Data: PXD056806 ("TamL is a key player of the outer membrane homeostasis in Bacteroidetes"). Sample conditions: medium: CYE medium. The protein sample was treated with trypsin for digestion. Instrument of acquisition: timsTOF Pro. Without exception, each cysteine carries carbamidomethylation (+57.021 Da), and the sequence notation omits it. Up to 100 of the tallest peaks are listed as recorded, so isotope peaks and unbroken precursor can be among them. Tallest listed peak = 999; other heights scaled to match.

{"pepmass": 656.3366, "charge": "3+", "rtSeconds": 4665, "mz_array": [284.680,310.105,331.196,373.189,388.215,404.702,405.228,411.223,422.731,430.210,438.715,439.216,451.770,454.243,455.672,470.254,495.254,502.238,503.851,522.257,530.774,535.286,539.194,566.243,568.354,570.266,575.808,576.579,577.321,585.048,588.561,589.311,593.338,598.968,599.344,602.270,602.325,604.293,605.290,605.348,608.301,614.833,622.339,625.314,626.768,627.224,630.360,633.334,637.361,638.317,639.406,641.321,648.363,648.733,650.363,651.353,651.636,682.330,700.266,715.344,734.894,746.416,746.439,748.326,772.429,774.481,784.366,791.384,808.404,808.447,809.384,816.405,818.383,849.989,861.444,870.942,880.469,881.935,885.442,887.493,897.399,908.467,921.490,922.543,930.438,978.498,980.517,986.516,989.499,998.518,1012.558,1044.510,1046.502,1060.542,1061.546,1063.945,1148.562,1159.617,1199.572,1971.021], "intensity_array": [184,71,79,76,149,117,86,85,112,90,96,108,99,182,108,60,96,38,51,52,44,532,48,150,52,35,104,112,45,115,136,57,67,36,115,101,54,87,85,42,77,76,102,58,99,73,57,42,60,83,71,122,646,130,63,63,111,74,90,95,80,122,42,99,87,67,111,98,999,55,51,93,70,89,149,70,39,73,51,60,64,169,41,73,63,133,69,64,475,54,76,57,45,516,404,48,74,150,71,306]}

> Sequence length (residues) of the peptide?
The peptide has 18 residues.

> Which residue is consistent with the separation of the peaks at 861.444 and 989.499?
Delta = 128.055; match: glutamine (Q) (residue mass 128.059).

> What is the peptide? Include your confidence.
{"DLGPHIIDQAVCLFGSPK": "99%"}

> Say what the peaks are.
331.196: y3
373.189: internal-VCL
388.215: y4
404.702: y7^2
454.243: y8^2
495.254: b9^2
502.238: b5-H2O
522.257: b10-NH3^2
530.774: b10^2
535.286: y5
630.360: y6-H2O
633.334: b6
648.363: y6
746.416: b7
791.384: y7-NH3
808.404: y7
861.444: b8
978.498: y9
989.499: b9
1060.542: b10
1061.546: b10 iso1
1159.617: b11

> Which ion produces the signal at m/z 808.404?
m/z 808.404 is assigned as y7, that is, the last 7 residues (CLFGSPK), charge 1+.

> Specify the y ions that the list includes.
y3, y4, y5, y6, y7, y8 and y9.